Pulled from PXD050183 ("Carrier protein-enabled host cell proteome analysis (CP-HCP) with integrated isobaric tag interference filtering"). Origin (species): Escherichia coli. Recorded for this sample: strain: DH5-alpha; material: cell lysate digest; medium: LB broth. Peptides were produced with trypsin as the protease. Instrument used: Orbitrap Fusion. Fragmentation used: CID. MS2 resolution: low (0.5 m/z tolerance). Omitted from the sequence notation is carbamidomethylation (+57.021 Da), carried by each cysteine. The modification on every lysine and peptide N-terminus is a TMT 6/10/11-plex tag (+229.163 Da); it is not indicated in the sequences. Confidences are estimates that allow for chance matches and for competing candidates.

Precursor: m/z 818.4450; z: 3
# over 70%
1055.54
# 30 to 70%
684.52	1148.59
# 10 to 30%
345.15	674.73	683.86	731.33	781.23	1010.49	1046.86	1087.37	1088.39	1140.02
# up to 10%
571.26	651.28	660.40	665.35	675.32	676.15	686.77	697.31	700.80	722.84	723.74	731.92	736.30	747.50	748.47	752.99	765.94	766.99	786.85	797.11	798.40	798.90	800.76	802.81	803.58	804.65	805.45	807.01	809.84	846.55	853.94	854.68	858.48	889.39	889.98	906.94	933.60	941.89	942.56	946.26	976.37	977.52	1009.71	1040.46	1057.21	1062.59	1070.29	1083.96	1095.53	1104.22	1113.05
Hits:
- DPEASENDKYVALQFLR (confidence 99%)
Modified residues: only the fixed ones; Formula: C104[13C]8H175N25[15N]2O34; Monoisotopic mass: 2452.3004 Da; Precursor error: +5.2 ppm; Intensity explained: 39%; Stretches of unproven order: P2-E3, A4-E6, N7-D8, L13-Q14, F15-L16
Fragment assignments: b1 345.15, b3 571.26, y9^2 683.86, b9^2 722.84, y6 747.50, y6 isotope 748.47, y11^2 798.40, b10^2 804.65, y7 846.55, b6 858.48, b12^2 889.39, y8 1009.71, b14^2 1010.49, y16^2 1055.54, b8 1087.37, b16^2 1140.02